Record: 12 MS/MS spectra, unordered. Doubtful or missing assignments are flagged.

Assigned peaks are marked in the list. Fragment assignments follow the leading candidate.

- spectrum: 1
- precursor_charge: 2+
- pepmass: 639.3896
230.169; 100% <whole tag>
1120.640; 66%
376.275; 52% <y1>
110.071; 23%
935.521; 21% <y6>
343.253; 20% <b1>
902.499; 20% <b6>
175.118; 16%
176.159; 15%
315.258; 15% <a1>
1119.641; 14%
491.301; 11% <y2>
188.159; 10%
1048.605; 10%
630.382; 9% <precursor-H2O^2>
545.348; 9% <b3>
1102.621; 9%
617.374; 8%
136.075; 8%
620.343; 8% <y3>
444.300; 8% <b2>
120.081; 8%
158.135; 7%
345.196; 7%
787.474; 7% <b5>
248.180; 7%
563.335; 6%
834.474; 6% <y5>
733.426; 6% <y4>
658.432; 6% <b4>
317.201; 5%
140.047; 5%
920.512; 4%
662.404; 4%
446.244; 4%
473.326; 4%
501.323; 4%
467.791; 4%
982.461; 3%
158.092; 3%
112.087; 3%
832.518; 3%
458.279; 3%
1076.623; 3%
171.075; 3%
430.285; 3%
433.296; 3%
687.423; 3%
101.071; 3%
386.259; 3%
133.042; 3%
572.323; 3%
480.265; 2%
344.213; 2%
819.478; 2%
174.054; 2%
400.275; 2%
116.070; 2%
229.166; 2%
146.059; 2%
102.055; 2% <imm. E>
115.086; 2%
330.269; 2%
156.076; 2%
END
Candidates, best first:
#1 (+229.16)-LTTLEDK(+229.16): 0.90
Bond coverage: 6 of 6
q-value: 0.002

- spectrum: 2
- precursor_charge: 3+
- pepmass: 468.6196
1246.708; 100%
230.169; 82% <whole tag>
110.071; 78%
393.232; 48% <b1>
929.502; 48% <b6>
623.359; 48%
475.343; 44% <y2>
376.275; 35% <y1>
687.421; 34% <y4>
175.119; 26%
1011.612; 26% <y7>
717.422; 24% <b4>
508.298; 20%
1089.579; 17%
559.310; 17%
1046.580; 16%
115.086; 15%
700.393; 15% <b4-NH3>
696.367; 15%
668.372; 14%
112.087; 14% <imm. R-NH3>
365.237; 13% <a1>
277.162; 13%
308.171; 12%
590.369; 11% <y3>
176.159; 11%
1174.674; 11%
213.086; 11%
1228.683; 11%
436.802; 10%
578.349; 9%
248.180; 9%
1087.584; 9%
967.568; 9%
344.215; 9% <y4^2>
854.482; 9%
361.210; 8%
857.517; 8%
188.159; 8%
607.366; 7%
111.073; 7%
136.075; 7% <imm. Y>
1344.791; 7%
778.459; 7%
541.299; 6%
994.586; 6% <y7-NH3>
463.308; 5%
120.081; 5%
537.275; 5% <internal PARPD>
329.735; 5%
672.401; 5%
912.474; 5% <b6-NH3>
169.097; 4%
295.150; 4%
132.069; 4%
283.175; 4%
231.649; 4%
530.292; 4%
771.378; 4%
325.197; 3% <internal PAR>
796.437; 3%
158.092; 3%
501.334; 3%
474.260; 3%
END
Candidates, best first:
#1 (+229.16)-YPARPDVK(+229.16): 0.90
Bond coverage: 5 of 7
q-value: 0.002

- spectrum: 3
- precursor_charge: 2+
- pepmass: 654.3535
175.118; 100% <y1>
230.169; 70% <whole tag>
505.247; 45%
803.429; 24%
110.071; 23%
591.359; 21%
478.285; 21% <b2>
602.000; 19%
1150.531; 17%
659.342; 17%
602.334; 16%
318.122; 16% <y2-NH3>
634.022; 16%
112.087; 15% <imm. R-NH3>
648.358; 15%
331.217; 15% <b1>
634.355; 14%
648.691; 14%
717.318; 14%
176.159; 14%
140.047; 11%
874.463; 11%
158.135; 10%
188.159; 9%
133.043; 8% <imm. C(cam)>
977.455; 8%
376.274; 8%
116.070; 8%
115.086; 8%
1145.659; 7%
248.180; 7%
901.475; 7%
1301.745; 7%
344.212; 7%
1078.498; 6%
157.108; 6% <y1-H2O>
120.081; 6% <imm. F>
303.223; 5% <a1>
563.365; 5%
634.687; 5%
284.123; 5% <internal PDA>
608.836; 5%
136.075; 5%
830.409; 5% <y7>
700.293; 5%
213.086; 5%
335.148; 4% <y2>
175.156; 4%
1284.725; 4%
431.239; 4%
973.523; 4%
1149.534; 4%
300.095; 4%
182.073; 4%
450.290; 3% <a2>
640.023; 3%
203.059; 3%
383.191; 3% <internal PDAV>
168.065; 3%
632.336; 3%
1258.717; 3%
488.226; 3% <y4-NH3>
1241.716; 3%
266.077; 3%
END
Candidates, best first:
#1 (+229.16)-TFLPDAVC(+57.02)R: 0.85
Bond coverage: 4 of 8
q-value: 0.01

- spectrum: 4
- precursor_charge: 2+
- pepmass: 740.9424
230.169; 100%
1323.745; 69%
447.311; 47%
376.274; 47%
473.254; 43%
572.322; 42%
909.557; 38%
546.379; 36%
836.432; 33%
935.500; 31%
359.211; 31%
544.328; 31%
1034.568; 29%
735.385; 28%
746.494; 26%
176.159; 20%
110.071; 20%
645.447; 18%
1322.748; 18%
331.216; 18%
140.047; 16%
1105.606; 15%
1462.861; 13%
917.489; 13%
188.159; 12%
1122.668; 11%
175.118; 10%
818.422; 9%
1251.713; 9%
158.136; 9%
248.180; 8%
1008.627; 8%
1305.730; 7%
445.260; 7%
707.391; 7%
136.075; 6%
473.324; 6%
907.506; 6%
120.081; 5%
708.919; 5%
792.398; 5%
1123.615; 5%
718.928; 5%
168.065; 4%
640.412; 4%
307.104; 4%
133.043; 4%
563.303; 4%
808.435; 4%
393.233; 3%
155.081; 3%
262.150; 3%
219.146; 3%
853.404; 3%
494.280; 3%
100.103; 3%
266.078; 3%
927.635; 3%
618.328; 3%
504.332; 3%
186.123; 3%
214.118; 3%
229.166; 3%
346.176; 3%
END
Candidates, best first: no confident match

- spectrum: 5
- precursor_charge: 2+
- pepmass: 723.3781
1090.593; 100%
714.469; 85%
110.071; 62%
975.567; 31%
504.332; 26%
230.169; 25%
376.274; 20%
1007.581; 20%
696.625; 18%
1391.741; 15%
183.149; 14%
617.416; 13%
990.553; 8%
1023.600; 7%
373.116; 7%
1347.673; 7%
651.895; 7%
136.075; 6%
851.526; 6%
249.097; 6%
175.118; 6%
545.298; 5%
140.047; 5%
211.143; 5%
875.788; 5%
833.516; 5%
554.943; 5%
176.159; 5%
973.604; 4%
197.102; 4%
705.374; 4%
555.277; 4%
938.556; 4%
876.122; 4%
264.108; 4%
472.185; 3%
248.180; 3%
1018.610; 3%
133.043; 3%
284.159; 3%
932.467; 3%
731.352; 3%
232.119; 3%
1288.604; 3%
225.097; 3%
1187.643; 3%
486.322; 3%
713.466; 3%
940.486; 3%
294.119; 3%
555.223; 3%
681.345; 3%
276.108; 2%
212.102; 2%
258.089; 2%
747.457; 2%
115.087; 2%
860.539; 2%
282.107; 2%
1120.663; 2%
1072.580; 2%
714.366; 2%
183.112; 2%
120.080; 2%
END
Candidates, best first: no confident match

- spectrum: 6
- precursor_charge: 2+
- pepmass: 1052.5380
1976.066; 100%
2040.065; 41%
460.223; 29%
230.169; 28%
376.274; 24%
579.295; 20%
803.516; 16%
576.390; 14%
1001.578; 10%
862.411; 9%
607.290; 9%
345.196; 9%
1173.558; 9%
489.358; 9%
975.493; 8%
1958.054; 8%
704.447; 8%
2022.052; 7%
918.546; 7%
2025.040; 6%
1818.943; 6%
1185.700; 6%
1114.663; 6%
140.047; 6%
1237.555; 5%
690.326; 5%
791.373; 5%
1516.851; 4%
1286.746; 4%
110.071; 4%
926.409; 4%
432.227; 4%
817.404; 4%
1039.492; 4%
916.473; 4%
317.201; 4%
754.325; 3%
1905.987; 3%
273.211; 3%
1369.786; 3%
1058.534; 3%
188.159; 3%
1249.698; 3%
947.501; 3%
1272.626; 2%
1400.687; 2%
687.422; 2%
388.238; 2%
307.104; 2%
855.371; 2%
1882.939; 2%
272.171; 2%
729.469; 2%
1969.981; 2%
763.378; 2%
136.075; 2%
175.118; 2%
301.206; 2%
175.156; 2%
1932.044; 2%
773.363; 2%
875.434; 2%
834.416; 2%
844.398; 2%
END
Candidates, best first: unidentified

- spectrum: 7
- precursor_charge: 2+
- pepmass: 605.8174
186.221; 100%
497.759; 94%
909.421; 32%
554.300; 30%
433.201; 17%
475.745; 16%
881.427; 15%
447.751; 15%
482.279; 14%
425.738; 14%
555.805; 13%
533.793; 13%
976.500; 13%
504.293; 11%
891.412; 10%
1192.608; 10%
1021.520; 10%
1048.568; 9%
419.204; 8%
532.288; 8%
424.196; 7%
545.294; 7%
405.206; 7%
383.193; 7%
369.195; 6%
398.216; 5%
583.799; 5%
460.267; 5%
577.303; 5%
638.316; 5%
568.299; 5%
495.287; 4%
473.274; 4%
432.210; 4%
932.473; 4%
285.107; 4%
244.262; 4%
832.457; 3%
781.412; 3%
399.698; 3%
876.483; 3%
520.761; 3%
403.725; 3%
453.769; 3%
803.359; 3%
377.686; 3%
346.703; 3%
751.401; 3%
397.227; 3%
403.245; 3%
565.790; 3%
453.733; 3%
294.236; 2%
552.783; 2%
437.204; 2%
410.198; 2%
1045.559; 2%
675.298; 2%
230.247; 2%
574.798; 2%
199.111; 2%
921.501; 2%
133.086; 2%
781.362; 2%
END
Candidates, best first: unidentified

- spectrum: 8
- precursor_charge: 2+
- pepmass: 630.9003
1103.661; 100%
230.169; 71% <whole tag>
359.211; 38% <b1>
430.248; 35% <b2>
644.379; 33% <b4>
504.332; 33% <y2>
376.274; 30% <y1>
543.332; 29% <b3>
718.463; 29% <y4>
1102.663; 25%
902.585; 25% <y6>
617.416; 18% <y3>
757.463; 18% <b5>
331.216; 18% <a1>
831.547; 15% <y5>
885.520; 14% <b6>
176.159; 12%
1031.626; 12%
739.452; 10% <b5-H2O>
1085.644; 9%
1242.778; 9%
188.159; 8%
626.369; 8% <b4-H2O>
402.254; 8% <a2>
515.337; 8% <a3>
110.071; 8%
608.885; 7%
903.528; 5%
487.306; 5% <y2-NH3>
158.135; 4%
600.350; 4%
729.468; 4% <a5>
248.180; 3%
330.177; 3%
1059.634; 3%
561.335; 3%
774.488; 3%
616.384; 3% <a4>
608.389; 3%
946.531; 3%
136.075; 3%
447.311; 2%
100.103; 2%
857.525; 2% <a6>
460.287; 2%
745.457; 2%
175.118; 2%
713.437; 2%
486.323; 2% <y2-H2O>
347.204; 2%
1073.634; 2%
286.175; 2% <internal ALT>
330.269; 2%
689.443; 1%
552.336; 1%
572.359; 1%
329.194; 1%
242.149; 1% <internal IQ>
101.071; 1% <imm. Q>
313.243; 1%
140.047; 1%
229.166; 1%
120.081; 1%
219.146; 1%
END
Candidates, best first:
#1 (+229.16)-EALTIQK(+229.16): 0.95
Bond coverage: 6 of 6
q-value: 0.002

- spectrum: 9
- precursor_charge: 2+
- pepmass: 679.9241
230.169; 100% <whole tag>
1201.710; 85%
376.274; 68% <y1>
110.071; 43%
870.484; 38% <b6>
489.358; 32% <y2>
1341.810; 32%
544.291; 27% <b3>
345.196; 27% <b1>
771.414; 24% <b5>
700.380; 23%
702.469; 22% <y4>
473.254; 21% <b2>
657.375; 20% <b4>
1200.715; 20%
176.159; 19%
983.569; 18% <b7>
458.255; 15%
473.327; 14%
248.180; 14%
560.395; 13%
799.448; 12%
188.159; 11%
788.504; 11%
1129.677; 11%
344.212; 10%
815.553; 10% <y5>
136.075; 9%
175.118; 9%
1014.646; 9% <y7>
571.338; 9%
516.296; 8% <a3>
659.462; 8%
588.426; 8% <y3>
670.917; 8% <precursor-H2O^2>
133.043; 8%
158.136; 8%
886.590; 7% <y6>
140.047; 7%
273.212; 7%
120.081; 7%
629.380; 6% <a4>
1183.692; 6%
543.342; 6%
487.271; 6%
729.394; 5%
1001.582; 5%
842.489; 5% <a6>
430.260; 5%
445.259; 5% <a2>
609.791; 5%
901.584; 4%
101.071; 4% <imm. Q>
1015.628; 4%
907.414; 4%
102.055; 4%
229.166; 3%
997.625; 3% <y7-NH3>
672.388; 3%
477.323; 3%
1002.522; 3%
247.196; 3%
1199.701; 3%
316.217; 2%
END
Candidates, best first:
#1 (+229.16)-DQAINVLK(+229.16): 0.95
Bond coverage: 7 of 7
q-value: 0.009

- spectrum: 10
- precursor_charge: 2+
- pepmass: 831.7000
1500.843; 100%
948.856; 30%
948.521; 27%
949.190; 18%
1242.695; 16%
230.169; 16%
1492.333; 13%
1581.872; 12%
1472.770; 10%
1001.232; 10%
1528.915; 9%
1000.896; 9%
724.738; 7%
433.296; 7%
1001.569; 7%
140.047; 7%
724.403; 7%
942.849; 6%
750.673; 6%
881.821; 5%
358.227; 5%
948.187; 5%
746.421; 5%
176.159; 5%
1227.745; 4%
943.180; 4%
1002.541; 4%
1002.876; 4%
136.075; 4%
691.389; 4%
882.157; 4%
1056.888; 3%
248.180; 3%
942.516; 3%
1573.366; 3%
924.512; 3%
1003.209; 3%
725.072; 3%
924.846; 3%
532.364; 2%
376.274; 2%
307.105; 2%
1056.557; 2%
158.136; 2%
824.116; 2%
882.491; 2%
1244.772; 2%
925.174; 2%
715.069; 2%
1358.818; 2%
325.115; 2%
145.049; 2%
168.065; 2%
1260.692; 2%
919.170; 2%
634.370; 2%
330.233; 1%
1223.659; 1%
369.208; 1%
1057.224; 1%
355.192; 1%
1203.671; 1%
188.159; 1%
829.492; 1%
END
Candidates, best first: no confident match

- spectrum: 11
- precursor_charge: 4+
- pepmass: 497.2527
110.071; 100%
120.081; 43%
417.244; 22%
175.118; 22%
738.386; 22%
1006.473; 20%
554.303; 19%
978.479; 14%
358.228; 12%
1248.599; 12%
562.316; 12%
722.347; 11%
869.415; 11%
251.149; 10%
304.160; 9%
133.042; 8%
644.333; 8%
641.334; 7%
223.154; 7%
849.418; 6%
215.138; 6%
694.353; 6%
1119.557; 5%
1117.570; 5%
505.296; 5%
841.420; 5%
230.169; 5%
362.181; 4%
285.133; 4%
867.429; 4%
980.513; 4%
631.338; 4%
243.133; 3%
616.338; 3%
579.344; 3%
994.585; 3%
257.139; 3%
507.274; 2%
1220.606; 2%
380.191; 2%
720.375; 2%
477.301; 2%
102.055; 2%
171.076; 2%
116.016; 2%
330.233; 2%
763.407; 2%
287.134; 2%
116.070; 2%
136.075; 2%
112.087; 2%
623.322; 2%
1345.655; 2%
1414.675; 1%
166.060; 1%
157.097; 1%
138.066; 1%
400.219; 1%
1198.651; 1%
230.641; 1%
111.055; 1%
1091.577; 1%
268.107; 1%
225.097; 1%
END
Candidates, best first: no confident match

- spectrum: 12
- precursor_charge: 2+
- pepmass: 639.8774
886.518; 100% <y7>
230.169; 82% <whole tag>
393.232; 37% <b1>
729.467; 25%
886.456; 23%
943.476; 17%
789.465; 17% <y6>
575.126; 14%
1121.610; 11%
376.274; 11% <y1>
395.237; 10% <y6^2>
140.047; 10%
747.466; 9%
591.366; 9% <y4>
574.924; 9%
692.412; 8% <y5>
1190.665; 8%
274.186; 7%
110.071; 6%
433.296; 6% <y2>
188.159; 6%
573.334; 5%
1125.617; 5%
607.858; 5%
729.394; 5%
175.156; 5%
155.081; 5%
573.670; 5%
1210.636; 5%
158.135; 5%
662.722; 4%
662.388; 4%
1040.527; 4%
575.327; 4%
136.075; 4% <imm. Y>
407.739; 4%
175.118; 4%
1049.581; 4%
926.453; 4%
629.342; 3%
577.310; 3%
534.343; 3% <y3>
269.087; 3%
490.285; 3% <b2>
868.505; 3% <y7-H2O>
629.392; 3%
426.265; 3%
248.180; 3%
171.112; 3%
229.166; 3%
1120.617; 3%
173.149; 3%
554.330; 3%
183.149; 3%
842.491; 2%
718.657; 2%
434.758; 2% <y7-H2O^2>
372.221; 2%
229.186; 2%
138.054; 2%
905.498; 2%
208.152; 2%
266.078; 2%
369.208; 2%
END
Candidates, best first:
#1 (+229.16)-YPPTGTGK(+229.16): 0.98
Bond coverage: 7 of 7
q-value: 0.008

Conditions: Organism of origin: Nematostella vectensis. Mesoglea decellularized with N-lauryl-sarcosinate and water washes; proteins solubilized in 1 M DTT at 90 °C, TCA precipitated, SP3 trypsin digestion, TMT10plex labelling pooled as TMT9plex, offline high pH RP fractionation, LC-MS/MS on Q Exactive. Proteins were cut into peptides with trypsin. The peptides were measured on Q Exactive.